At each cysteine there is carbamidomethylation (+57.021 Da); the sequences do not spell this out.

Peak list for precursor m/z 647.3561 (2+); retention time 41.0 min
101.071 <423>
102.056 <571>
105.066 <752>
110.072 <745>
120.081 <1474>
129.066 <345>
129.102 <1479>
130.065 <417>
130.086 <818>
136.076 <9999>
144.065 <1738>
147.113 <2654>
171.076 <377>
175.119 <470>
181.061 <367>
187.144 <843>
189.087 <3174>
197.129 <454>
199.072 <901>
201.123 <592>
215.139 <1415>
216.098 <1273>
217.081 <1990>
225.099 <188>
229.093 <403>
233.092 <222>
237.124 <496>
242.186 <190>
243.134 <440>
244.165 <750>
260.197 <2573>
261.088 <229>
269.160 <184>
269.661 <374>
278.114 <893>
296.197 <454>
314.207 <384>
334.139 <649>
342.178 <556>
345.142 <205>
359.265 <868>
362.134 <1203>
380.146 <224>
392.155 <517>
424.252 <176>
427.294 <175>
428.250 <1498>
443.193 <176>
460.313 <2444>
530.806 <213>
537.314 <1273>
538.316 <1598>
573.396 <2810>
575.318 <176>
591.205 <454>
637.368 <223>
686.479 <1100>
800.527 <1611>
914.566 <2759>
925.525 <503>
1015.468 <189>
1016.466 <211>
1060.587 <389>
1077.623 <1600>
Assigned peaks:
129.102 → y1-18
130.086 → y1-17
136.076 → immonium Y
147.113 → y1
187.144 → internal LT-28
189.087 → a2
197.129 → internal LT-18
199.072 → b2-18
201.123 → internal TV
215.139 → internal LT
217.081 → b2
229.093 → internal NN
242.186 → y2-18
260.197 → y2
278.114 → internal YN
296.197 → internal LTV-18
314.207 → internal LTV
342.178 → internal NNI
359.265 → y3
362.134 → b3-18
380.146 → b3
392.155 → internal YNN
427.294 → internal ILTV
460.313 → y4
530.806 → y9-17(2+)
573.396 → y5
591.205 → b5-17
686.479 → y6
800.527 → y7
914.566 → y8
1077.623 → y9
Best match: DTYNNILTVLK
Confidence: confident
PTMs: none; Elemental formula: C58H96N14O19; Monoisotopic mass: 1292.6976 Da; Backbone bonds with an ion: 9 of 10; Organism: Homo sapiens; Order not shown by the fragments: D1-T2

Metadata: This sample is of Homo sapiens origin. Sample conditions: run type: fraction series; strain: Hep3B; material: cells; health: hepatocellular carcinoma; method: Q Exactive, data-dependent LC-MS/MS; fraction: fraction 10. Fragmentation mode: HCD.